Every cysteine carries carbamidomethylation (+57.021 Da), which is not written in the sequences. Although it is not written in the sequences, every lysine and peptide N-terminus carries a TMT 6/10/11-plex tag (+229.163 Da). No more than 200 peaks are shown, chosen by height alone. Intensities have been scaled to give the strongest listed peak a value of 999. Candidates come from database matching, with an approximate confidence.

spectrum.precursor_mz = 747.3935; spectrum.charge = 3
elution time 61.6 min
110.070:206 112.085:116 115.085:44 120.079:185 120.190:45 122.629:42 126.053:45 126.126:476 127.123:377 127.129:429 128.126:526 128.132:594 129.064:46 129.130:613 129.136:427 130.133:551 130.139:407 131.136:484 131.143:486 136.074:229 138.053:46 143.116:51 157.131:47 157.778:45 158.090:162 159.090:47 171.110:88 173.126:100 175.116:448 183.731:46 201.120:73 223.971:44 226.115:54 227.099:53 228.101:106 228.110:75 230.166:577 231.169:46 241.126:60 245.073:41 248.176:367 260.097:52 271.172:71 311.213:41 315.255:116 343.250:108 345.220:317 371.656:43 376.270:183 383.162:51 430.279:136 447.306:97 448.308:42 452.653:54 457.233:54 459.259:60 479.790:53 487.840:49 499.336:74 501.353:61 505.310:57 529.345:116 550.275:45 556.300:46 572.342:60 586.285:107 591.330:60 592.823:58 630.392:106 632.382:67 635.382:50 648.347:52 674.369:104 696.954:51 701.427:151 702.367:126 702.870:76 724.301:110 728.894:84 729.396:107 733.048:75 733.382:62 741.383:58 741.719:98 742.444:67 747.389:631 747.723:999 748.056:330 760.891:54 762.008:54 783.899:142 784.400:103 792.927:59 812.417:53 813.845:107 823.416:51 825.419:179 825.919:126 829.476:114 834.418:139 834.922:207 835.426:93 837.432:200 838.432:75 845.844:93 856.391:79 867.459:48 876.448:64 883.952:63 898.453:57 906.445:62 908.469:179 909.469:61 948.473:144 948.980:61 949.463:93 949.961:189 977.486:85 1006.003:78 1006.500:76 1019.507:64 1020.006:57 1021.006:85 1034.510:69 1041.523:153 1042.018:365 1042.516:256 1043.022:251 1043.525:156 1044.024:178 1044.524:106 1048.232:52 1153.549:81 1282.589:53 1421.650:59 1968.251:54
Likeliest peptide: LSVTATRENMAYTVEGIR (99%)
PTMs: only the fixed ones; Chemical formula: C93[13C]4H163N26[15N]O31S; Calculated mass: 2239.1834 Da; Error: -11.0 ppm; Matched intensity: 66%; Backbone bonds with an ion: 14 of 17; Protein: Cytochrome b-c1 complex subunit 2, mitochondrial (Uqcrc2, Q9DB77); Protein positions: 110-127; Organism: Mus musculus; Residues whose order the peaks leave open: T6-R7, N9-M10, G16-I17
Peak identities: {"112.085": "imm R-NH3", "126.126": "reporter", "127.123": "reporter", "127.129": "reporter", "128.126": "reporter", "128.132": "reporter", "129.130": "reporter", "129.136": "reporter", "130.133": "reporter", "130.139": "reporter", "131.136": "reporter", "131.143": "reporter", "136.074": "imm Y", "158.090": "y1-NH3", "175.116": "y1", "230.166": "whole tag", "231.169": "whole tag isotope", "271.172": "y2-NH3", "315.255": "a1", "343.250": "b1", "345.220": "y3", "430.279": "b2", "457.233": "y4-NH3", "479.790": "b7 2+", "501.353": "a3", "529.345": "b3", "556.300": "y5-NH3", "592.823": "b9-NH3 2+", "630.392": "b4", "674.369": "y6", "701.427": "b5", "702.367": "b11 2+", "702.870": "b11 2+ isotope", "741.383": "parent-H2O 3+", "741.719": "parent-NH3 3+", "747.389": "parent 3+", "747.723": "parent 3+ isotope", "748.056": "parent 3+ 2nd isotope", "783.899": "b12 2+", "784.400": "b12 2+ isotope", "825.419": "b13-H2O 2+", "825.919": "b13-H2O 2+ isotope", "834.418": "b13 2+", "834.922": "b13 2+ isotope", "835.426": "b13 2+ 2nd isotope", "837.432": "y7", "838.432": "y7 isotope", "883.952": "b14 2+", "908.469": "y8", "909.469": "y8 isotope", "948.473": "b15 2+", "948.980": "b15 2+ isotope", "949.463": "y17 2+", "949.961": "y17 2+ isotope", "1153.549": "y10", "1282.589": "y11", "1421.650": "y12-NH3"}

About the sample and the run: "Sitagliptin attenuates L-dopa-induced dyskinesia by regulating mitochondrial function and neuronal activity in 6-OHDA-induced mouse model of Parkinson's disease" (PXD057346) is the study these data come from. Sample from Mus musculus. Conditions of this sample: run type: fraction series; material: striatum; mixed conditions: vehicle + L-dopa and sitagliptin + L-dopa; fraction: fraction 03. The digestion used trypsin. How were the spectra acquired? On Orbitrap Exploris 240, using HCD.